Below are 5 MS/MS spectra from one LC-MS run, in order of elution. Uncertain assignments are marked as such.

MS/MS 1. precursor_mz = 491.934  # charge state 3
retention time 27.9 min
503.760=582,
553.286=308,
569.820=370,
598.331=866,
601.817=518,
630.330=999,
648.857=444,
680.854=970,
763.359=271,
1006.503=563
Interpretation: ITGPVGK(cam)EM(ox)LMPK (confidence 10%); or LTGPVGK(cam)EM(ox)LMPK (confidence 10%); or ITGPVGK(cam)EMLM(ox)PK (confidence 10%)
Precursor neutral mass: 1472.780 Da
Peak annotations (first sequence):
- y8^2+, 503.760
- y9^2+, 553.286
- y10-CH4SO^2+, 569.820
- y11-CH4SO^2+, 598.331
- y10^2+, 601.817
- y11^2+, 630.330
- y12-CH4SO^2+, 648.857
- y12^2+, 680.854
- y8, 1006.503

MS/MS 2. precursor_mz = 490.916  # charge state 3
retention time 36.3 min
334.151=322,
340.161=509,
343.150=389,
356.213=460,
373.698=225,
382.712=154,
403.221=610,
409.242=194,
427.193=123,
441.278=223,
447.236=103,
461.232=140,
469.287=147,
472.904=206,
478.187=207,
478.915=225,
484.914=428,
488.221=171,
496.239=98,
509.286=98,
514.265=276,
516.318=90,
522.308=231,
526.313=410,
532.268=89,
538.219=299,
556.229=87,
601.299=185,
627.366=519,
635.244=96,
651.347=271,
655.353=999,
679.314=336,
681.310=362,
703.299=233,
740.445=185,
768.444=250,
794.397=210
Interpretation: RAQLGEIFELDR with an aluminium ion in place of three protons (+23.958 Da) (unlocalised) (confidence 90%)
Precursor neutral mass: 1469.726 Da
Peak annotations:
- y5-H2O^2+, 343.150
- y3, 427.193
- b4, 469.287
- precursor-H2O^3+, 484.914
- b5-NH3, 509.286
- b9-NH3^2+, 514.265
- b5, 526.313
- y4-H2O, 538.219
- y4, 556.229
- b6, 655.353
- y5, 703.299
- a7, 740.445
- b7, 768.444

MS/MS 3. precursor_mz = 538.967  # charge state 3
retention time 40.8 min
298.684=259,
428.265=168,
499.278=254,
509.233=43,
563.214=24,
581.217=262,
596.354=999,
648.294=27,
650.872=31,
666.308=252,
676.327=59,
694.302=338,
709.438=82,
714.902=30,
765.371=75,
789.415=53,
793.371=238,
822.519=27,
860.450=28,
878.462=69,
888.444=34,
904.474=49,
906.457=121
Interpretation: ALEGADLVIIPAGVPR + an aluminium ion in place of three protons (+23.958 Da) (site open) (confidence 40%)
Precursor neutral mass: 1613.879 Da
Peak annotations:
- y6^2+, 298.684
- y4, 428.265
- b6, 581.217
- y6, 596.354
- a7, 666.308
- b7, 694.302
- y7, 709.438
- a8, 765.371
- b8, 793.371
- y8, 822.519
- a9, 878.462
- b9-H2O, 888.444
- b9, 906.457

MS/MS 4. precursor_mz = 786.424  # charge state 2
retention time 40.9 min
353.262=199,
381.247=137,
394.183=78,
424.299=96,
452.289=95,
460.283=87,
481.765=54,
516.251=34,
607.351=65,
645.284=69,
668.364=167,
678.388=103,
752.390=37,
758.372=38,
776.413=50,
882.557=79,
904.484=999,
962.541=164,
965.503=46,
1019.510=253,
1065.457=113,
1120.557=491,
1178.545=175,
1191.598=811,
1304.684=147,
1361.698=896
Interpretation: PLGLATDPEAFAELK (confidence 99%)
Modified residues: none; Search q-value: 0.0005; Precursor neutral mass: 1570.833 Da
Peak annotations:
- b4, 381.247
- b5, 452.289
- y4, 460.283
- PEAFA internal, 516.251
- y5, 607.351
- b7, 668.364
- y6, 678.388
- y8, 904.484
- b10, 965.503
- y9, 1019.510
- y10, 1120.557
- y11, 1191.598
- y12, 1304.684
- y13, 1361.698

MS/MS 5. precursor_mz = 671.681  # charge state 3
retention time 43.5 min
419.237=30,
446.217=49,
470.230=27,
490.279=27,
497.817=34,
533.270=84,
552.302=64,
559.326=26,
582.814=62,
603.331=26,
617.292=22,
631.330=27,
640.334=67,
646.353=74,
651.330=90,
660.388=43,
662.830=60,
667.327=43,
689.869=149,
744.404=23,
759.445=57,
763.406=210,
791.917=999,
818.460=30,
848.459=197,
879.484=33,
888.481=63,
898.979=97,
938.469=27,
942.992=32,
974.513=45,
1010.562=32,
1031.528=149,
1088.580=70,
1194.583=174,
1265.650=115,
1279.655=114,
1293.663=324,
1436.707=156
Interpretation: ESTLGFVDLLRDDYVE(me)K (confidence 70%); or ESTLGFVDLLRDD(me)YVEK (confidence 5%)
Too few site-determining ions to place the modification firmly.
Precursor neutral mass: 2012.021 Da
Peak annotations (first sequence):
- b5-H2O, 470.230
- y4, 552.302
- y9^2+, 582.814
- b6-H2O, 617.292
- y10-H2O^2+, 631.330
- y10^2+, 640.334
- y5, 667.327
- y11^2+, 689.869
- y12^2+, 763.406
- y13^2+, 791.917
- y14^2+, 848.459
- y15^2+, 898.979
- y7, 938.469
- y10, 1279.655

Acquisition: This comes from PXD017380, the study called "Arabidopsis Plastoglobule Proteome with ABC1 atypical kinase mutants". Species: Arabidopsis thaliana. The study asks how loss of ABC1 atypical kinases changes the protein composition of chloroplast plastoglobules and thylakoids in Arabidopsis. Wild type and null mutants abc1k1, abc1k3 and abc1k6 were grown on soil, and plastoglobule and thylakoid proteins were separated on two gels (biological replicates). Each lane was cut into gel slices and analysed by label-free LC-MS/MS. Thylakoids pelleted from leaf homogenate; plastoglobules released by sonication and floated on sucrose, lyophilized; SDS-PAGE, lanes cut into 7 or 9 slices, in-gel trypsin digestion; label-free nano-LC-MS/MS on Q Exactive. Sample conditions: strain: Col-0; time: 2.5 weeks growth; medium: soil, 16 hour photoperiod. The digesting enzyme was trypsin. For these measurements the instrument was Q Exactive.